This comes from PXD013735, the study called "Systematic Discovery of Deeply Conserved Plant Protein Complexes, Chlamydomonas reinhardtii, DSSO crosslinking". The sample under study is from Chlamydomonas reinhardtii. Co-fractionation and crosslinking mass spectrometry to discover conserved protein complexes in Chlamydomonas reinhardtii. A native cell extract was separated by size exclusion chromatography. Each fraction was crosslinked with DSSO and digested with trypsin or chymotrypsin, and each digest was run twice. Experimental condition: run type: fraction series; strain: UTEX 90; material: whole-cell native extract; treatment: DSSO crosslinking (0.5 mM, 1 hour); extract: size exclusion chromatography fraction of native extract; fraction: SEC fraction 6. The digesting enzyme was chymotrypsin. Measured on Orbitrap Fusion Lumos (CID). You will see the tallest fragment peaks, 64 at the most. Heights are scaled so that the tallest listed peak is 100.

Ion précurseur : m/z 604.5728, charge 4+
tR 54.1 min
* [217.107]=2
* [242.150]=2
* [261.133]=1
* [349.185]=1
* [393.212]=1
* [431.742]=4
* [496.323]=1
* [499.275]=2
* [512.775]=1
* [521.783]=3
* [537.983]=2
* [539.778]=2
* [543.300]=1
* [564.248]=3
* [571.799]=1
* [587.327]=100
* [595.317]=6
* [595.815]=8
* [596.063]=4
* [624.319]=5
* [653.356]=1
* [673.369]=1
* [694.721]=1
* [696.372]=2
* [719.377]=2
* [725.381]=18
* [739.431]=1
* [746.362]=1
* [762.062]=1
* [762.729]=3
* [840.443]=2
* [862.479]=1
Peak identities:
- 242.150: b2
- 393.212: y7-18^2+
- 653.356: y18^3+
- 673.369: y12^2+
- 696.372: y19^3+
- 719.377: b20^3+
- 725.381: y20^3+
- 762.062: b21^3+
First choice: LQSELDKANAALKTEQDKTAQL (highly likely)
Molecular formula: C102H175N29O38
Theoretical neutral mass: 2414.2653 Da
Precursor error: -1.3 ppm
Backbone bonds with an ion: 6 of 21
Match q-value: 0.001
Source protein: Uncharacterized protein (CHLRE_17g707900v5, A8IR98)
Protein positions: 45-66